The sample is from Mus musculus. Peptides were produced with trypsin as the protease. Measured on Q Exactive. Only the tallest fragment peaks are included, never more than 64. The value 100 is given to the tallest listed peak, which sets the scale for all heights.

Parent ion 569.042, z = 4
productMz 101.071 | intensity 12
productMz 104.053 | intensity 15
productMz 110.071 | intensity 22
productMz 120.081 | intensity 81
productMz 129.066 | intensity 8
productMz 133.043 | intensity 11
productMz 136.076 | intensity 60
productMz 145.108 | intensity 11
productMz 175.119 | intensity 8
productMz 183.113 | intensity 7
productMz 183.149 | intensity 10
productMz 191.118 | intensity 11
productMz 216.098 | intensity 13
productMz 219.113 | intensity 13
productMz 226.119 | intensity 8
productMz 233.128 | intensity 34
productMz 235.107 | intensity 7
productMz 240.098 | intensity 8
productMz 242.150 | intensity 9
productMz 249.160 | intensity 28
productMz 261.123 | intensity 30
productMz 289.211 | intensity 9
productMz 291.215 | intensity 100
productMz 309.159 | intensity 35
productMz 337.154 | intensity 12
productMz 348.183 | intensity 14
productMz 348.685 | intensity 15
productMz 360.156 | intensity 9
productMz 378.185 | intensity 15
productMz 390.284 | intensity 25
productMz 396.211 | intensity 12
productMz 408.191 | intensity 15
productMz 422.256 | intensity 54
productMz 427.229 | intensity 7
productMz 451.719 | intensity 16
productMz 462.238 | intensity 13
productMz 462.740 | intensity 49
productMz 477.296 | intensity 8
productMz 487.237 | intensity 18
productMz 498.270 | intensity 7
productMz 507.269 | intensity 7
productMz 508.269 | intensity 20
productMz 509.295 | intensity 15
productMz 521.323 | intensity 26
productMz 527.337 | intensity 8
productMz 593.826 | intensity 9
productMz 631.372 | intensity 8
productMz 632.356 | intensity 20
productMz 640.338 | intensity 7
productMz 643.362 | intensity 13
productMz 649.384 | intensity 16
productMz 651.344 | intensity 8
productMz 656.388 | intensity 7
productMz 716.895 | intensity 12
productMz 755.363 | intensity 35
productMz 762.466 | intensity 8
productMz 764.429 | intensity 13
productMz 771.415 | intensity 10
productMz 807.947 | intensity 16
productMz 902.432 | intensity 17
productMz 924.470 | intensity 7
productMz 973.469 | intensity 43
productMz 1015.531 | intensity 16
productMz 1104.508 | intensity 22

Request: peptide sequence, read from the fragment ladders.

The precursor appears at m/z 569.042 with charge 4+; its neutral mass is 2272.139 Da.

y ions, from the C-terminus, starting at water plus a proton (19.018):
y1 291.215: +272.197 = K(+144.10)
y2 422.256: +131.041 = M
y3 521.323: +99.067 = V
y4 649.384: +128.061 = Q
y5 762.466: +113.082 = L/I
What is left from the last y ion to MH+: 1510.68 = an unread stretch

b series, reading in from the N-terminus, initial value a proton (1.007):
b2 396.211: +395.204 = possibly H + N, after taking off the terminal +144.10
b3 509.295: +113.084 = L/I
b4 640.338: +131.043 = M
b5 755.363: +115.025 = D
b6 902.432: +147.069 = F
b7 973.469: +71.037 = A
b8 1104.508: +131.039 = M

Given the precursor mass, the b ion at 1104.508 and the y ion at 762.466 break bonds that are 407.18 apart: an unread stretch

These singly charged ions give only part of the sequence: <395.204>LMDFAM<407.18>LQVMK(+144.10). Any L could be I.

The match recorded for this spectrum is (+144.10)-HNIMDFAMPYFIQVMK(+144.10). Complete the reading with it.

The gap of 395.204 is (+144.10)-HN, calculated 395.204.
The gap of 407.18 is PYF, calculated 407.185.
Peptide mass: 2272.145 Da (calculated).

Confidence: confident, 99%
Ions assigned:
m/z 291.22: y1
m/z 120.08: immonium F
m/z 136.08: immonium Y
m/z 422.26: y2
m/z 973.47: b7
m/z 755.36: b5
m/z 233.13: int. PY-CO
m/z 261.12: int. PY
m/z 521.32: y3
m/z 1104.51: b8
m/z 110.07: immonium H
m/z 632.36: y4-NH3
m/z 487.24: b7++
m/z 902.43: b6
m/z 649.38: y4
m/z 451.72: b6++
m/z 378.19: b5++
m/z 509.30: b3
m/z 408.19: int. PYF
m/z 104.05: immonium M
m/z 219.11: int. FA
m/z 101.07: immonium Q
m/z 396.21: b2
m/z 191.12: int. FA-CO
m/z 145.11: whole tag
m/z 242.15: int. IQ
m/z 360.16: int. IMD
m/z 762.47: y5
m/z 631.37: y4-H2O
m/z 640.34: b4